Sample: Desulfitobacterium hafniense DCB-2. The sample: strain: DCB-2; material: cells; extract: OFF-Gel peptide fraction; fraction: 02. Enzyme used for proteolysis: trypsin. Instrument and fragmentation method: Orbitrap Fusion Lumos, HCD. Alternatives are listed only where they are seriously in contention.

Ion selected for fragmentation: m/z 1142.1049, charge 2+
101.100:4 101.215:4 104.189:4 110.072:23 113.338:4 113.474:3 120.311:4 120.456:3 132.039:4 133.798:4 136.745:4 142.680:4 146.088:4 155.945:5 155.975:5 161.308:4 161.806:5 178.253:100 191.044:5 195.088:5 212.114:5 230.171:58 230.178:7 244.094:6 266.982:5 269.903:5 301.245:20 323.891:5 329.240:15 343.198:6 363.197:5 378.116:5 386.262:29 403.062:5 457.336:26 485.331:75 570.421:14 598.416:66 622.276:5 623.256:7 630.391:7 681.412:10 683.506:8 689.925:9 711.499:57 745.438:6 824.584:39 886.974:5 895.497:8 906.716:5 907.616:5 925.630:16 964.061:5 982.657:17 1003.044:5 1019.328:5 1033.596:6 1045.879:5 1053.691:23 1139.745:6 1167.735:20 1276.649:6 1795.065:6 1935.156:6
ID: [TMT6plex]-VGVIILTGANHGQGQDQEAF
Match probability: 99%
Also possible: none
Modified residues: a TMT 6/10/11-plex tag on the N-terminus
Calculated monoisotopic mass: 2282.1858 Da
Mass error: +4.1 ppm
Intensity explained: 66%
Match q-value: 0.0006
Source protein: 1,4-dihydroxy-2-naphthoyl-CoA synthase (menB, B8FTZ0)
Position in protein: 58-77
Precursor neutral mass: 2282.195 Da
Fragment matches:
101.100 4 ?
101.215 4 ?
104.189 4 ?
110.072 23 immonium H
113.338 4 ?
113.474 3 ?
120.311 4 ?
120.456 3 ?
132.039 4 ?
133.798 4 ?
136.745 4 ?
142.680 4 ?
146.088 4 ?
155.945 5 ?
155.975 5 ?
161.308 4 ?
161.806 5 ?
178.253 100 ?
191.044 5 ?
195.088 5 int. HG
212.114 5 ?
230.171 58 cleaved tag
230.178 7 ?
244.094 6 int. QD
266.982 5 ?
269.903 5 ?
301.245 20 a1
323.891 5 ?
329.240 15 b1
343.198 6 int. LTGA
363.197 5 ?
378.116 5 ?
386.262 29 b2
403.062 5 ?
457.336 26 a3
485.331 75 b3
570.421 14 a4
598.416 66 b4
622.276 5 ?
623.256 7 ?
630.391 7 ?
681.412 10 b12 2+
683.506 8 a5
689.925 9 ?
711.499 57 b5
745.438 6 b13 2+
824.584 39 b6
886.974 5 b16-NH3 2+
895.497 8 b16 2+
906.716 5 ?
907.616 5 b7-H2O
925.630 16 b7
964.061 5 ?
982.657 17 b8
1003.044 5 ?
1019.328 5 ?
1033.596 6 ?
1045.879 5 ?
1053.691 23 b9
1139.745 6 a10
1167.735 20 b10
1276.649 6 ?
1795.065 6 ?
1935.156 6 ?